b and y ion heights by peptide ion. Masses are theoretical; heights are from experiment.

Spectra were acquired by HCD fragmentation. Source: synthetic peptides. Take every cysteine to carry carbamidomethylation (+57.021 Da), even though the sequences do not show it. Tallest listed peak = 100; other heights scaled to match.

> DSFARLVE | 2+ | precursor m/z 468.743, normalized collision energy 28
<peaks>
587.351|100 <y5>
734.420|91 <y6>
148.060|47 <y1>
690.357|46 <b6>
789.425|36 <b7>
203.066|26 <b2>
577.273|26 <b5>
516.314|16 <y4>
247.129|9 <y2>
367.713|9 <y6++>
345.682|6 <b6++>
289.140|5 <b5++>
350.135|3 <b3>
821.452|3 <y7>
360.213|2 <y3>
411.229|2 <y7++>
</peaks>

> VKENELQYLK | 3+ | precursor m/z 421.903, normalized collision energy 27
<peaks>
551.319|100 <y4>
600.299|79 <b5>
423.260|60 <y3>
147.113|52 <y1>
582.817|47 <y9++>
260.197|36 <y2>
664.403|29 <y5>
713.383|16 <b6>
300.653|15 <b5++>
471.256|11 <b4>
228.171|8 <b2>
332.705|6 <y5++>
793.445|6 <y6>
357.213|5 <b3>
841.441|5 <b7>
1036.531|5 <y8>
212.134|3 <y3++>
907.488|2 <y7>
</peaks>

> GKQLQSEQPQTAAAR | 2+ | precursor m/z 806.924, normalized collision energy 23
<peaks>
714.389|100 <y7>
899.458|67 <b8>
1058.522|67 <y10>
842.448|33 <y8>
</peaks>

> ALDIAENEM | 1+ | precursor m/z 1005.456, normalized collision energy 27
<peaks>
300.155|100 <b3>
856.405|43 <b8>
484.277|39 <b5>
413.239|37 <b4>
613.319|34 <b6>
393.144|20 <y3>
593.224|15 <y5>
727.362|14 <b7>
185.128|12 <b2>
522.186|9 <y4>
706.308|7 <y6>
279.101|5 <y2>
150.058|2 <y1>
</peaks>

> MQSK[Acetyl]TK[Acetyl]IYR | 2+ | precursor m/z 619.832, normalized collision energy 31
<peaks>
979.557|100 <y7>
722.420|40 <y5>
260.106|25 <b2>
892.525|20 <y6>
338.182|19 <y2>
621.372|16 <y4>
175.119|10 <y1>
451.266|10 <y3>
1107.616|6 <y8>
347.138|5 <b3>
446.766|4 <y6++>
490.282|3 <y7++>
554.311|2 <y8++>
</peaks>

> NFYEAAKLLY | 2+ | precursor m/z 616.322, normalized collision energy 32
<peaks>
182.081|100 <y1>
937.478|88 <b8>
425.182|84 <b3>
262.119|81 <b2>
807.461|45 <y7>
970.524|44 <y8>
678.419|40 <y6>
536.344|39 <y4>
607.381|30 <y5>
295.165|29 <y2>
696.299|28 <b6>
824.394|24 <b7>
1050.562|18 <b9>
554.225|14 <b4>
625.262|13 <b5>
</peaks>

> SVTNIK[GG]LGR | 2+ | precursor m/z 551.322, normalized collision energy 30
<peaks>
915.537|100 <y7>
587.362|82 <y4>
814.489|46 <y6>
187.108|45 <b2>
458.272|38 <y7++>
700.446|32 <y5>
345.224|29 <y3>
232.140|21 <y2>
175.119|11 <y1>
288.155|11 <b3>
350.727|9 <y5++>
515.282|7 <b5>
402.198|6 <b4>
407.748|6 <y6++>
507.806|3 <y8++>
757.420|3 <b6>
870.504|2 <b7>
</peaks>

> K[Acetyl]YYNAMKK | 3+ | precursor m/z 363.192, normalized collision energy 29
<peaks>
334.176|100 <b2>
591.328|96 <y5>
477.285|76 <y4>
275.208|74 <y2>
406.248|74 <y3>
497.239|65 <b3>
147.113|46 <y1>
754.392|46 <y6>
459.231|35 <y7++>
377.699|24 <y6++>
239.146|19 <y4++>
611.282|17 <b4>
682.320|11 <b5>
203.628|4 <y3++>
296.168|4 <y5++>
</peaks>

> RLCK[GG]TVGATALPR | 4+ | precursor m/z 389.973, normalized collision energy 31
<peaks>
272.172|100 <y2>
175.119|33 <y1>
456.293|33 <y4>
385.256|30 <y3>
430.223|10 <b3>
557.341|8 <y5>
672.361|5 <b4>
685.399|5 <y7>
872.477|5 <b6>
136.589|4 <y2++>
270.192|4 <b2>
773.409|4 <b5>
387.208|3 <b5++>
436.742|3 <b6++>
465.253|3 <b7++>
500.771|3 <b8++>
551.295|3 <b9++>
193.132|2 <y3++>
279.174|2 <y5++>
336.684|2 <b4++>
929.499|2 <b7>
215.615|1 <b3++>
429.240|1 <b11+++>
586.814|1 <b10++>
628.378|1 <y6>
1000.536|1 <b8>
</peaks>

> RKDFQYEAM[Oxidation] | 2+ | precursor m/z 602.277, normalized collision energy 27
<peaks>
967.463|100 <b7>
166.053|84 <y1>
237.090|84 <y2>
1038.500|61 <b8>
519.754|39 <b8++>
675.357|35 <b5>
838.421|35 <b6>
484.235|19 <b7++>
400.230|13 <b3>
529.196|13 <y4>
547.299|10 <b4>
366.133|6 <y3>
419.714|6 <b6++>
285.203|3 <b2>
</peaks>

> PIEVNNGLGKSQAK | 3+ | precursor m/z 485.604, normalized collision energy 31
<peaks>
622.833|100 <y12++>
618.357|99 <y6>
679.375|45 <y13++>
433.241|40 <y4>
558.312|38 <y11++>
211.144|33 <b2>
508.778|32 <y10++>
147.113|25 <y1>
340.187|24 <b3>
788.462|24 <y8>
553.298|21 <b5>
731.441|17 <y7>
218.150|16 <y2>
1016.548|15 <y10>
439.255|13 <b4>
309.682|12 <y6++>
902.505|12 <y9>
724.362|10 <b7>
394.735|8 <y8++>
451.756|8 <y9++>
561.336|8 <y5>
346.208|6 <y3>
366.224|5 <y7++>
1115.617|5 <y11>
555.301|3 <b11++>
667.341|3 <b6>
281.171|1 <y5++>
</peaks>